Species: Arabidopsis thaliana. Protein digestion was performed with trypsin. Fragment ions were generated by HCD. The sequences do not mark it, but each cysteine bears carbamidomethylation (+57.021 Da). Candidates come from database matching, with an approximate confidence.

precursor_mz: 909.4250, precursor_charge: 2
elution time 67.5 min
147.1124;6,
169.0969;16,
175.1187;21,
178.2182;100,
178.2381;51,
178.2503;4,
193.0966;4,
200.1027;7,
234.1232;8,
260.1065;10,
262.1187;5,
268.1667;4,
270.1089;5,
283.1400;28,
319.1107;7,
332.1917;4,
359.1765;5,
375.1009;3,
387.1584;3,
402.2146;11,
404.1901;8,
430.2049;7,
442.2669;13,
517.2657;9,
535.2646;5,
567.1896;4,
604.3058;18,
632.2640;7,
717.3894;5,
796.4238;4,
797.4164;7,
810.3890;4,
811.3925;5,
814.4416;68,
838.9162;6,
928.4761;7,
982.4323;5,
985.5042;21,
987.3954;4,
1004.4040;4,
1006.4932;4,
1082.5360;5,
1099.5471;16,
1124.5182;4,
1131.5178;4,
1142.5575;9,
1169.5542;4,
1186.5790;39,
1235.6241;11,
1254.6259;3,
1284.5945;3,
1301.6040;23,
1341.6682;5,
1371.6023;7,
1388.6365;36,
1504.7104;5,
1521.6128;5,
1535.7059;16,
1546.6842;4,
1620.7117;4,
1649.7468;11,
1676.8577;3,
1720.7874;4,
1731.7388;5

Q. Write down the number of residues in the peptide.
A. Residue count: 17.

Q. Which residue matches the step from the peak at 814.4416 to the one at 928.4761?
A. Gap of 114.0345 observed, consistent with residue mass 114.0429 for asparagine (N).

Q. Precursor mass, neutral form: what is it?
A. Neutral mass: 1816.835 Da; formula: (m/z − 1.00728) × 2.

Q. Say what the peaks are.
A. 169.10 (b(2)), 175.12 (y(1)), 234.12 (internal NF-CO), 262.12 (internal NF), 283.14 (b(3)), 387.16 (y(3)-NH3), 402.21 (a(4)), 404.19 (y(3)), 430.20 (b(4)), 604.31 (y(5)), 632.26 (b(6)), 717.39 (y(6)), 796.42 (y(7)-H2O), 797.42 (y(7)-NH3), 814.44 (y(7)), 928.48 (y(8)), 985.50 (y(9)), 1004.40 (b(10)), 1099.55 (y(10)), 1169.55 (y(11)-NH3), 1186.58 (y(11)), 1301.60 (y(12)), 1371.60 (y(13)-NH3), 1388.64 (y(13)), 1535.71 (y(14)), 1649.75 (y(15)), 1720.79 (y(16))

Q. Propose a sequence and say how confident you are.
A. PANFSDSNGNPLSLNDR
Assignment confidence: secure